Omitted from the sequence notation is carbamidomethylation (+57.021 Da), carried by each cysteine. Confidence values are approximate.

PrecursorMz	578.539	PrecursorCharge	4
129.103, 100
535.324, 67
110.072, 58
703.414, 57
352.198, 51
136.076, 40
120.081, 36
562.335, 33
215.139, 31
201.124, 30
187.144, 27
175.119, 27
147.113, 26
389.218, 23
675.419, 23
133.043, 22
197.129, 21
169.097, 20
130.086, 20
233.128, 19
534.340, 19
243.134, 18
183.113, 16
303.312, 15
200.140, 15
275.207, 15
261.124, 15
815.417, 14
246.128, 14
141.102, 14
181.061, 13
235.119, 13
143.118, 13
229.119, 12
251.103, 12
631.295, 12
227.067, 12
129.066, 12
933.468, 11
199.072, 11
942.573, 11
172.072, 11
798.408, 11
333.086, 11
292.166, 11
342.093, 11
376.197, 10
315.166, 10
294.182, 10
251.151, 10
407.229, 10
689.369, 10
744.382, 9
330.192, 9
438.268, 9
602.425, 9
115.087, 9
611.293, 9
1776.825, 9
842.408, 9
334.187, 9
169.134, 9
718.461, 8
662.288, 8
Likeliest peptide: TLHPLLEDGCIEDDPAPYKK (0.99)
Formula: C102H159N25O34S
Matched intensity: 65%
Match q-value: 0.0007
Protein match: E3 ubiquitin-protein ligase RNF213 (Rnf213, E9Q555)
Measured neutral mass: 2310.127 Da
Residues the ladder does not order: T1-L2, P4-L5, E7-E12, P15-A16
Explained peaks: y(1) = 147.113 | y(2) = 275.207 | y(3) = 438.268 | y(4) = 535.324 | y(6) = 703.414 | y(8) = 933.468 | b(2) = 215.139 | b(3) = 352.198 | b(5) = 562.335 | b(6) = 675.419 | b(16) = 1776.825 | y(1)-H2O = 129.103 | y(1)-NH3 = 130.086 | b(2)-H2O = 197.129 | b(3)-H2O = 334.187 | a(2) = 187.144 | a(5) = 534.340 | int PA-CO = 141.102 | int PA = 169.097 | int PY-CO = 233.128 | int HP = 235.119 | int LE = 243.134 | int LH = 251.151 | int PY = 261.124 | int YK = 292.166 | int DGC = 333.086 | int PYK = 389.218 | imm. H = 110.072 | imm. C(cam) = 133.043 | imm. Y = 136.076

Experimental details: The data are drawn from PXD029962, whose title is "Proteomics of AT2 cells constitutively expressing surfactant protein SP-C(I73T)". The analysed material came from Mus musculus. Proteomic comparison of isolated lung alveolar type 2 cells from postnatal day 21 mice. Mice carry the surfactant protein C I73T knock-in mutation, with or without AT2-specific Emc3 deletion, and are compared with controls. The aim is to see how Emc3 loss changes the proteome altered by the mutation. Experimental condition: strain: C57BL/6J; material: isolated lung alveolar type 2 cells; genotype: wild type (WT/CreERT). Digestion of the proteins employed trypsin. Acquisition: HCD on Q Exactive HF.